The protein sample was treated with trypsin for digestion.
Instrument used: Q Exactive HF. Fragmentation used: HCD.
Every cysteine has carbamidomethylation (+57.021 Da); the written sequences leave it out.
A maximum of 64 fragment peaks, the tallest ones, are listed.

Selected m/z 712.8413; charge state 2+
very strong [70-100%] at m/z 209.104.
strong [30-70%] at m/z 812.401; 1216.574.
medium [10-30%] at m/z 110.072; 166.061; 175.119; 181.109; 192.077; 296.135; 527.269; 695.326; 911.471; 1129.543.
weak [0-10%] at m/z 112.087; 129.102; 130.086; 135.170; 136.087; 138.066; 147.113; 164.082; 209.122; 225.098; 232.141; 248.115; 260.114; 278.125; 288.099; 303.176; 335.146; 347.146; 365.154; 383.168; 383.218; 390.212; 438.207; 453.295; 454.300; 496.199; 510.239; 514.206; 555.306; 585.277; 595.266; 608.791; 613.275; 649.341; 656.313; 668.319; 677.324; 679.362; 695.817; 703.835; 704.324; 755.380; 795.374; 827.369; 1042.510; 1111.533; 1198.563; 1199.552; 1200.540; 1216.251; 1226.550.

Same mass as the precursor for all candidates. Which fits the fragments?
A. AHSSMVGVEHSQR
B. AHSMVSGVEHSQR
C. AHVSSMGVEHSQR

A
Looking at matched b and y ions, we get 18 for A, 14 for B and 12 for C.

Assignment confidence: near certain, 99%
Peak labels: 175.119 is y1+, 303.176 is y2+, 390.212 is y3+, 527.269 is y4+, 656.313 is y5+, 755.380 is y6+, 812.401 is y7+, 911.471 is y8+, 1042.510 is y9+, 1129.543 is y10+, 1216.574 is y11+, 608.791 is y11++, 677.324 is y12++, 209.104 is b2+, 296.135 is b3+, 383.168 is b4+, 514.206 is b5+, 613.275 is b6+, 510.239 is y4-NH3+, 795.374 is y7-NH3+, 1111.533 is y10-H2O+, 1198.563 is y11-H2O+, 1199.552 is y11-NH3+, 668.319 is y12-H2O++, 278.125 is b3-H2O+, 365.154 is b4-H2O+, 496.199 is b5-H2O+, 595.266 is b6-H2O+, 181.109 is a2+, 703.835 is precursor-H2O++, 704.324 is precursor-NH3++, 225.098 is internal HS, 110.072 is immonium H, 112.087 is immonium R-NH3